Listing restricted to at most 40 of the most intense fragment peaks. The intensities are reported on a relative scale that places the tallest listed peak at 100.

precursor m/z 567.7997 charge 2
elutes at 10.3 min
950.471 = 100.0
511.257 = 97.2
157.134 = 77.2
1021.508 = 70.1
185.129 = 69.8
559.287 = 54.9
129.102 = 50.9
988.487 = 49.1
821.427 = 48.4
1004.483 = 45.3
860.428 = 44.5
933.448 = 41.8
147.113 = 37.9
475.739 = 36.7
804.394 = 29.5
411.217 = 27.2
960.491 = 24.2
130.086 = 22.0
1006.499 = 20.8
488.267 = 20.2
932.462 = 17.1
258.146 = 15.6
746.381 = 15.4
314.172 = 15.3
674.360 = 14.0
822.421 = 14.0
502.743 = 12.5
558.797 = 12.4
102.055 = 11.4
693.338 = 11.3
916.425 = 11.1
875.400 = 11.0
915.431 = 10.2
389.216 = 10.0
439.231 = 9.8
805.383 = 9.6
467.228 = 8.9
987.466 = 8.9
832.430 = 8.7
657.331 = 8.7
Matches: {"LAEFRENQK": 0.99}
Formula: C49H79N15O16
Mass error: +1.7 ppm
Bond coverage: 7 of 8
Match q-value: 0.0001
Peak annotations: 102.055: E immonium, 129.102: y1-H2O, 130.086: y1-NH3, 147.113: y1, 157.134: a2, 185.129: b2, 258.146: y2-NH3, 314.172: b3, 389.216: y3, 411.217: y6++, 467.228: y7-NH3++, 475.739: y7++, 502.743: y8-NH3++, 511.257: y8++, 558.797: parent-H2O++, 559.287: parent-NH3++, 657.331: y5-NH3, 674.360: y5, 746.381: b6, 804.394: y6-NH3, 821.427: y6, 832.430: a7, 860.428: b7, 932.462: y7-H2O, 933.448: y7-NH3, 950.471: y7, 960.491: a8, 988.487: b8, 1004.483: y8-NH3, 1021.508: y8

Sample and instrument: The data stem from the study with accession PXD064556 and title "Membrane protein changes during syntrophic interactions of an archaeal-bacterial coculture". Species listed for the study: Nitratidesulfovibrio vulgaris str. Hildenborough and Methanococcus maripaludis S2. Sample conditions: treatment: monoculture; material: whole cells; medium: CCMA medium, anaerobic, 37 °C; time: stationary phase. Protein cleavage by trypsin. Instrument used: Orbitrap Exploris 480. Fragmentation used: HCD.